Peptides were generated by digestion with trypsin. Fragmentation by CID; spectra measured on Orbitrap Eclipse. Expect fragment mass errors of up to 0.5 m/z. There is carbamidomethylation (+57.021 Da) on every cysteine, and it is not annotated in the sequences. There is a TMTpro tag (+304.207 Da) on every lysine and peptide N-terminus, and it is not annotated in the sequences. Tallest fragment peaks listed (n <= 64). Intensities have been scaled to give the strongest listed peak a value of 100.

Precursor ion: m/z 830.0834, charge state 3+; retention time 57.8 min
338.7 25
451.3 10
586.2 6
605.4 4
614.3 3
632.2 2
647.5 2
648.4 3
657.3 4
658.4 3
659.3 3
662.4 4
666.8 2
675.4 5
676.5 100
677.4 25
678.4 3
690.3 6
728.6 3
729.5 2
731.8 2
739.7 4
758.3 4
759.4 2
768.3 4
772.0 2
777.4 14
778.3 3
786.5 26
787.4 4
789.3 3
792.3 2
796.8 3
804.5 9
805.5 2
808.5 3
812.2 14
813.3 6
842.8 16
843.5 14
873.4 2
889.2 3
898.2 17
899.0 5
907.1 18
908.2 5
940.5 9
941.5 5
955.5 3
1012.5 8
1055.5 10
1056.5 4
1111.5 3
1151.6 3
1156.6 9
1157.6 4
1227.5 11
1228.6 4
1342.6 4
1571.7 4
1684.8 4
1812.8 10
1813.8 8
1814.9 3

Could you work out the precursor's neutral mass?
2487.228 Da = 3 × (m/z − 1.00728).

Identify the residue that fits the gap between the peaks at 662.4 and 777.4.
Observed 115.0, residue mass 115.0, matched to aspartate (D).

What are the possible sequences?
DIEDYDTADNDLQPQK (0.99)

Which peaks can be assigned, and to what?
  451.3 y1
  676.5 y3
  338.7 y3++
  804.5 y4
  666.8 y9++
  662.4 b3
  777.4 b4
  940.5 b5
  1055.5 b6
  1156.6 b7
  1227.5 b8
  614.3 b8++
  1342.6 b9
  1571.7 b11
  1684.8 b12
  842.8 b12++
  1812.8 b13
  907.1 b13++
  955.5 b14++
  605.4 b8-H2O++
  898.2 b13-H2O++
  786.5 b11++ or y4-H2O
  677.4 y3 iso1
  778.3 b4 iso1
  805.5 y4 iso1
  941.5 b5 iso1
  1056.5 b6 iso1
  1157.6 b7 iso1
  1228.6 b8 iso1
  1813.8 b13 iso1

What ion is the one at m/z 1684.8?
m/z 1684.8: b12, the first 12 residues (DIEDYDTADNDL), charge 1+.

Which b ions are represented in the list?
b3, b4, b5, b6, b7, b8, b9, b11, b12, b13 and b14.